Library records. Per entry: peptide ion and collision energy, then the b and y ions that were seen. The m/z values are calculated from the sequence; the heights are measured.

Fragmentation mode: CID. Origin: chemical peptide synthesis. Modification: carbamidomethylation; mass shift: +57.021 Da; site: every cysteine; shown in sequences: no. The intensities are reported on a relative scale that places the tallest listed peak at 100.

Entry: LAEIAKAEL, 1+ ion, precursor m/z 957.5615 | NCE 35
314.1711 9 b3+
427.2551 8 b4+
460.2766 11 y4+
498.2922 23 b5+
531.3137 14 y5+
626.3872 21 b6+
644.3978 8 y6+
697.4243 76 b7+
773.4404 3 y7+
826.4669 100 b8+
844.4775 3 y8+

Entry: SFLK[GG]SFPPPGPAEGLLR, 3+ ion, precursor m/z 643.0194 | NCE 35
235.1077 4 b2+
348.1918 2 b3+
378.2242 7 y7++
455.2613 6 y9++
458.3085 3 y4+
461.2451 6 b7++
503.7876 28 y10++
509.7715 7 b8++
552.3140 100 y11++
558.2979 3 b9++
587.3511 6 y5+
590.3297 12 b4+
625.8482 18 y12++
635.3350 1 b11++
658.3882 1 y6+
669.3643 9 y13++
670.8535 1 b12++
677.3617 5 b5+
735.3748 2 b13++
755.4410 6 y7+
790.4332 18 y14++
812.4625 5 y8+
824.4301 34 b6+
846.9752 15 y15++
909.5153 16 y9+
921.4828 7 b7+
1006.5680 8 y10+
1172.6099 2 b10+

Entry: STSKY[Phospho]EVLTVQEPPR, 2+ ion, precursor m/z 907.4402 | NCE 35
369.2245 61 y3+
404.2140 1 b4+
413.7245 7 y7++
498.2671 19 y4+
519.8007 1 y9++
545.2468 6 b9++
584.3220 4 y10++
626.3256 39 y5+
647.2437 12 b5+
705.8369 4 y11++
723.3316 19 b12++
725.3940 49 y6+
769.8843 17 y12++
771.8580 7 b13++
776.2863 18 b6+
813.4004 23 y13++
820.3844 1 b14++
826.4418 100 y7+
863.9242 17 y14++
875.3546 97 b7+
939.5258 63 y8+
988.4387 40 b8+
1038.5942 25 y9+
1089.4863 25 b9+
1167.6368 29 y10+
1188.5548 16 b10+
1316.6134 13 b11+
1410.6665 25 y11+
1445.6560 47 b12+
1538.7615 1 y12+
1542.7087 1 b13+
1625.7935 2 y13+
1639.7615 4 b14+
1726.8412 2 y14+

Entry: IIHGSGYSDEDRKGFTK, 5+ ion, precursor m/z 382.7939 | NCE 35
227.1754 7 b2+
246.1537 100 y6+++
284.4960 59 y7+++
327.5102 55 y8+++
364.2343 14 b3+
365.8525 10 y9+++
368.7269 17 y6++
395.2289 55 y3+
426.2403 10 y7++
444.2056 7 b12+++
449.2176 14 y11+++
452.2504 17 y4+
465.7194 21 b9++
468.2248 24 y12+++
490.7616 21 y8++
497.2354 7 y13+++
508.2878 3 b5+
516.2426 17 y14+++
530.2407 7 b10++
548.2751 21 y9++
561.9289 10 y15+++
587.7542 10 b11++
588.6165 7 b16+++
591.7911 52 y10++
701.8335 7 y12++
728.3726 3 b7+

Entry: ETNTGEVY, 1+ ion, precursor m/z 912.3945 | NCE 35
410.1922 18 y3+
446.1881 5 b4+
467.2137 13 y4+
503.2096 5 b5+
568.2613 12 y5+
632.2522 43 b6+
682.3043 10 y6+
731.3206 100 b7+

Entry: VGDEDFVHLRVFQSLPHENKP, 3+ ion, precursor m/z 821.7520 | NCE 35
516.1936 10 b5+
584.7909 30 b10++
634.3251 30 b11++
663.2620 10 b6+
707.8593 50 b12++
721.3628 100 y6+
726.3913 60 y12++
762.3304 30 b7+
771.8886 90 b13++
815.4046 10 b14++
834.4468 10 y7+
851.4628 90 y14++
871.9467 90 b15++
899.3893 30 b8+
900.9970 50 y15++
920.4730 40 b16++
921.4789 30 y8+
974.5312 80 y16++
989.0025 50 b17++
1012.4734 30 b9+
1032.0447 20 y17++
1049.5375 50 y9+
1053.5238 80 b18++
1096.5660 20 y18++
1110.5453 60 b19++
1154.0795 20 y19++
1168.5746 20 b10+

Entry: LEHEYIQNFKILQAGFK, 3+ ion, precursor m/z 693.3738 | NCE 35
380.1928 13 b3+
422.2398 4 y4+
509.2354 9 b4+
526.3186 4 y9++
550.2984 9 y5+
583.3400 4 y10++
647.3693 9 y11++
663.3824 22 y6+
672.2988 9 b5+
703.9114 9 y12++
708.3695 9 b11++
776.4665 48 y7+
785.3828 100 b6+
849.9643 100 y14++
892.9702 4 b15++
904.5615 22 y8+
913.4414 9 b7+
918.4938 78 y15++
966.5043 4 b16++
1027.4844 9 b8+
1174.5527 9 b9+

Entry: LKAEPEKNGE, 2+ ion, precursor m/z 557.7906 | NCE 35
242.1863 18 b2+
313.2234 6 b3+
319.1248 1 y3+
442.2660 26 b4+
447.2198 8 y4+
455.7533 6 b8++
484.2640 10 b9++
501.2485 26 y9++
539.3188 12 b5+
576.2624 2 y5+
668.3614 4 b6+
673.3151 100 y6+
796.4564 10 b7+
802.3577 14 y7+
873.3948 80 y8+
910.4993 2 b8+
967.5208 1 b9+
1001.4898 2 y9+

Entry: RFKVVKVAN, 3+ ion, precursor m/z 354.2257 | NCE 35
133.0608 15 y1+
204.0979 2 y2+
216.6395 3 b3++
265.6685 5 y5++
266.1737 54 b4++
303.1663 4 y3+
304.1768 18 b2+
315.7079 61 b5++
379.2502 3 y7++
379.7554 13 b6++
429.2896 52 b7++
431.2613 47 y4+
432.2718 100 b3+
452.7844 4 y8++
464.8082 68 b8++
530.3297 59 y5+
531.3401 26 b4+
629.3981 9 y6+
630.4086 8 b5+

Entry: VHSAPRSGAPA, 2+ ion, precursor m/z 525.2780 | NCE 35
187.1077 7 y2+
237.1346 34 b2+
324.1666 7 b3+
324.6824 3 b6++
395.2037 7 b4+
402.1983 3 y5+
432.2278 21 b9++
475.7438 46 y10++
480.7541 16 b10++
492.2565 10 b5+
648.3576 10 b6+
655.3522 22 y7+
726.3893 16 y8+
735.3896 7 b7+
813.4213 100 y9+
863.4482 10 b9+

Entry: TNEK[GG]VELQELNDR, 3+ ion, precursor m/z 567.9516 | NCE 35
175.1190 3 y1+
202.5981 1 y3++
216.0979 14 b2+
259.1401 2 y4++
290.1459 8 y2+
294.1428 2 b4++
323.6614 2 y5++
343.6770 3 b5++
345.1405 12 b3+
387.6907 19 y6++
404.1888 57 y3+
408.1983 6 b6++
444.2327 37 y7++
464.7404 31 b7++
508.7540 20 y8++
517.2729 76 y4+
528.7697 32 b8++
558.2882 23 y9++
587.2784 13 b4+
593.2910 36 b9++
646.3155 95 y5+
649.8329 21 b10++
679.3572 61 y10++
686.3468 27 b5+
706.8544 4 b11++
743.8784 100 y11++
764.3679 12 b12++
774.3741 41 y6+
800.8999 5 y12++
815.3893 31 b6+
887.4581 7 y7+
928.4734 14 b7+
1016.5007 2 y8+
1056.5320 3 b8+
1185.5746 1 b9+